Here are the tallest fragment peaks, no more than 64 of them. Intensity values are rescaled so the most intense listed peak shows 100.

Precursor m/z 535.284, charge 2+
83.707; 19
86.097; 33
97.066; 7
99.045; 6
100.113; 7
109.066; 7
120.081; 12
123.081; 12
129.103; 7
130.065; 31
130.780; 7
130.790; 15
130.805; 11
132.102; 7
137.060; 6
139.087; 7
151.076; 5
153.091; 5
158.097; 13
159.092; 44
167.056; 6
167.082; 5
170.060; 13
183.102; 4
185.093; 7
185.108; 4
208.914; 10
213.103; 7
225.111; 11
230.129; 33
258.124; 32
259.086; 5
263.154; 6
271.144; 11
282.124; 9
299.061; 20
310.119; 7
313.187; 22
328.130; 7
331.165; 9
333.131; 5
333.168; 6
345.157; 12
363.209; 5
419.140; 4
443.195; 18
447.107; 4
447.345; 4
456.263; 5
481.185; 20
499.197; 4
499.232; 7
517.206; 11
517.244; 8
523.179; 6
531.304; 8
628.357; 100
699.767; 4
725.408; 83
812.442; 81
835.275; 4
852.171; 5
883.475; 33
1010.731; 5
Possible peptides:
- WASPPGRWL	0.99
Molecular formula: C52H72N14O11
Calculated monoisotopic mass: 1068.5505 Da
Cleavages seen: 6 of 8
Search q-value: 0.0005
Species: Homo sapiens
Order not shown by the fragments: G6-W8
Peaks accounted for: y1 132.10, y4 531.30, y5 628.36, y6 725.41, y6(2+) 363.21, y7 812.44, y8 883.48, b2 258.12, b3 345.16, a2 230.13, internal-SP-H2O 167.08, internal-SP 185.09, immonium L/I 86.10, immonium W 159.09

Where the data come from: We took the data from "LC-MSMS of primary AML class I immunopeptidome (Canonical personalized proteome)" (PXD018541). The sample is from Homo sapiens. Sample conditions: material: leukemic blasts; clinical group: acute myeloid leukemia; extract: MHC class I peptides. Digestion: none; peptides measured without protease treatment. The instrument used was Q Exactive HF.